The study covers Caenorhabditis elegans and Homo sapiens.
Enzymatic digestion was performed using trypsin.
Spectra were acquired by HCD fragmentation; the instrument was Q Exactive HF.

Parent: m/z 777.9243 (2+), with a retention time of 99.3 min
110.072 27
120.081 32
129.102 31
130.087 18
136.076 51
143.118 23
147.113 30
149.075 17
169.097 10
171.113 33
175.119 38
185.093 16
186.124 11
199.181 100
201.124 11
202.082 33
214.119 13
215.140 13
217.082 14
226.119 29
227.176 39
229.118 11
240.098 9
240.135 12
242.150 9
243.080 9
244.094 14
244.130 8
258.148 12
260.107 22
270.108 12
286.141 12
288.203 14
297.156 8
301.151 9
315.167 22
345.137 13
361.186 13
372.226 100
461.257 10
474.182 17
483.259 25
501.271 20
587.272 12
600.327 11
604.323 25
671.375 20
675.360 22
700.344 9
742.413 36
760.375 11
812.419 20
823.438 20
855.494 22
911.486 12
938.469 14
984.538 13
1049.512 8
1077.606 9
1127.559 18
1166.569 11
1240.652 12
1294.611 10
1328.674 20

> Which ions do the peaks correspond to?
147.113 -> y1 | 372.226 -> y3 | 501.271 -> y4 | 671.375 -> y6 | 742.413 -> y7 | 855.494 -> y8 | 984.538 -> y9 | 1328.674 -> y12 | 227.176 -> b2 | 700.344 -> b6 | 129.102 -> y1-H2O | 130.087 -> y1-NH3 | 258.148 -> y2-NH3 | 483.259 -> y4-H2O | 199.181 -> a2 | 242.150 -> int AAV | 474.182 -> int TDQE

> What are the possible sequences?
LITDQEIAAVEPQK (firm)

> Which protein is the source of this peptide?
P-type Cu(+) transporter (cua-1, G5EE14, Caenorhabditis elegans), residues 197 to 210 (shared; other genes: 1).

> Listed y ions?
y1, y3, y4, y6, y7, y8, y9 and y12.

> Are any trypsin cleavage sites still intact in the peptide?
Missed cleavages: none.

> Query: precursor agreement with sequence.
The m/z should be 777.9223 in theory, so the error is +2.5 ppm.